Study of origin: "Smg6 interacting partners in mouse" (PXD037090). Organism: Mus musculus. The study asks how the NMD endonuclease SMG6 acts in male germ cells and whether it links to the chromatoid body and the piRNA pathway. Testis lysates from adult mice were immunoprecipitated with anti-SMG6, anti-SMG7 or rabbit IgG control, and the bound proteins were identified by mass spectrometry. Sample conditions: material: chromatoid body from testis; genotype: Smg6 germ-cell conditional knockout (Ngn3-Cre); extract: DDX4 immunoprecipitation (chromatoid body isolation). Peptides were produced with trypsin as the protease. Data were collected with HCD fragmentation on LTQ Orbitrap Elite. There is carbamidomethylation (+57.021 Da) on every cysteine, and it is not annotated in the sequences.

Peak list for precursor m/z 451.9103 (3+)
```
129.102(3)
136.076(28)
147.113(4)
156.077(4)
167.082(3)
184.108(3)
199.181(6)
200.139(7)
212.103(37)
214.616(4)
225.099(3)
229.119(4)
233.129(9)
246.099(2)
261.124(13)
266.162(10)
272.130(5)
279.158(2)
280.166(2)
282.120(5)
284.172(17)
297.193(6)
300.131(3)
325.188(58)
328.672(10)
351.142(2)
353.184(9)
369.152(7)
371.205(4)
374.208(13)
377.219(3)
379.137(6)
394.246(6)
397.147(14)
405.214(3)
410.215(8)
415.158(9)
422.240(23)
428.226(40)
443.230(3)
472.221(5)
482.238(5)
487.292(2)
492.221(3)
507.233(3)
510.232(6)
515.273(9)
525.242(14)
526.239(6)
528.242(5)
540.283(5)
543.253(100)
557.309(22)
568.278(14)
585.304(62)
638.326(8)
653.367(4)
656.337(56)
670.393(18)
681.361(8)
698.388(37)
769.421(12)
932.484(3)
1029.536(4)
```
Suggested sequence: PNLPYLIDGSHK - confident, 99%
Modifications: none
Calculated monoisotopic mass: 1352.7089 Da
Error: +0.2 ppm
Share of listed intensity explained: 86%
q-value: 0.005
Neutral mass: 1352.709 Da
Termini: one end was not made by the enzyme
Stretches of unproven order: P1-N2
Annotation: 543.253 y5, 585.304 b5, 325.188 b3, 656.337 y6, 428.226 y4, 212.103 b2, 698.388 b6, 136.076 imm(Y), 422.240 b4, 557.309 a5, 670.393 a6, 284.172 y2, 568.278 b5-17, 525.242 y5-18, 397.147 DGSH internal, 374.208 LPY internal, 261.124 PY internal, 769.421 y7, 328.672 y6^2+, 266.162 y2-18, 515.273 y9^2+, 233.129 PY-28 internal, 681.361 b6-17, 638.326 y6-18, 410.215 y4-18, 297.193 a3, 394.246 a4, 282.120 GSH internal, 272.130 y5^2+, 371.205 y3, 229.119 ID internal, 214.616 y4^2+, 1029.536 y9, 147.113 y1, 405.214 b4-17, 225.099 SH internal, 932.484 y8, 184.108 a2, 129.102 y1-18, 487.292 LPYL internal